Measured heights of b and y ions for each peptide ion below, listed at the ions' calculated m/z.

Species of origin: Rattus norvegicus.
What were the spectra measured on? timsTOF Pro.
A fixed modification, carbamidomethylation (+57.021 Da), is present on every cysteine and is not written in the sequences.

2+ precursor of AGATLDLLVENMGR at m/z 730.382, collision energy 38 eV
1260.662: 0.13 (y11)
1159.614: 0.35 (y10)
1046.530: 0.38 (y9)
983.541: 0.15 (b10)
931.503: 0.24 (y8)
854.498: 0.19 (b9)
818.419: 1.00 (y7)
755.430: 0.24 (b8)
705.335: 0.38 (y6)
642.346: 0.18 (b7)
606.266: 0.41 (y5)
529.262: 0.34 (b6)
477.224: 0.17 (y4)
414.235: 0.25 (b5)
363.181: 0.22 (y3)
301.151: 0.19 (b4)

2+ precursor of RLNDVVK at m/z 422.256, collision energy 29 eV
697.399: 0.14 (b6)
687.404: 0.03 (y6)
598.331: 0.41 (b5)
574.320: 0.05 (y5)
499.262: 1.00 (b4)
460.277: 0.12 (y4)
384.235: 0.08 (b3)
270.192: 0.09 (b2)
246.181: 0.05 (y2)

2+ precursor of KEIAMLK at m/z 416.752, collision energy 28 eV
704.401: 0.68 (y6)
686.391: 0.21 (b6)
575.359: 1.00 (y5)
573.307: 0.46 (b5)
462.274: 0.42 (y4)
442.266: 0.75 (b4)
391.237: 0.57 (y3)
371.229: 0.51 (b3)
260.197: 0.27 (y2)
258.145: 0.42 (b2)

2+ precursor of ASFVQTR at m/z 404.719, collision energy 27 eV
737.394: 0.86 (y6)
650.362: 1.00 (y5)
533.272: 0.60 (b5)
503.294: 0.66 (y4)
404.225: 0.23 (y3)
276.167: 0.54 (y2)

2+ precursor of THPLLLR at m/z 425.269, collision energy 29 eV
611.424: 1.00 (y5)
514.371: 0.37 (y4)
401.287: 0.46 (y3)
288.203: 0.64 (y2)
239.114: 0.69 (b2)

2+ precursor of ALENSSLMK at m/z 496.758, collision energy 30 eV
921.471: 0.39 (y8)
808.387: 0.72 (y7)
715.362: 0.57 (b7)
679.344: 1.00 (y6)
602.278: 0.47 (b6)
565.301: 0.71 (y5)
478.269: 0.66 (y4)
428.214: 0.20 (b4)
391.237: 0.69 (y3)
314.171: 0.54 (b3)
278.153: 0.59 (y2)

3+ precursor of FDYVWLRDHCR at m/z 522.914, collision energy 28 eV
711.314: 0.41 (b5)
710.333: 1.00 (y10 2+)
652.819: 0.47 (y9 2+)
587.235: 0.29 (y4)
571.288: 0.95 (y8 2+)
521.754: 0.42 (y7 2+)
472.209: 0.23 (y3)
428.714: 0.36 (y6 2+)
426.166: 0.29 (b3)
263.103: 0.26 (b2)